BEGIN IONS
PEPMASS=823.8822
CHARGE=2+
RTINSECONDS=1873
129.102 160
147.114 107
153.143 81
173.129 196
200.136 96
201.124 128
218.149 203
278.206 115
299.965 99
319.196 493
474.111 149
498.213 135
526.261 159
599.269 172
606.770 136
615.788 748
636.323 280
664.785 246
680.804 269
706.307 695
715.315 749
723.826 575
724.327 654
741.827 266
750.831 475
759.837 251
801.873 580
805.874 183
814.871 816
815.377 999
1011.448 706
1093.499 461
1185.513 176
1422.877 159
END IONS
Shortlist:
- TVSEHGERDWMTAK (confidence 99%)
Molecular formula: C69H107N21O24S; Theoretical neutral mass: 1645.7519 Da; Backbone bonds with an ion: 8 of 13; From protein: UBX domain-containing protein 11 (UBXN11, Q5T124); Position in protein: 168-181; Taxon: Homo sapiens; Order not shown by the fragments: T1-V2, S3-E4, G6-D9
Annotation: y(1)-H2O = 129.102, y(1) = 147.114, a(2) = 173.129, b(2) = 201.124, y(2) = 218.149, y(3) = 319.196, b(10)++ = 599.269, y(10)++ = 615.788, y(5) = 636.323, b(11)++ = 664.785, b(12)-H2O++ = 706.307, b(12)++ = 715.315, y(12)++ = 723.826, y(12)++ isotope = 724.327, b(13)-H2O++ = 741.827, b(13)++ = 750.831, parent-H2O++ = 814.871, parent-NH3++ = 815.377, b(9) = 1011.448, y(9) = 1093.499

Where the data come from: Sample source (organism): Homo sapiens. The proteins underwent trypsin digestion. Which fragmentation method? HCD.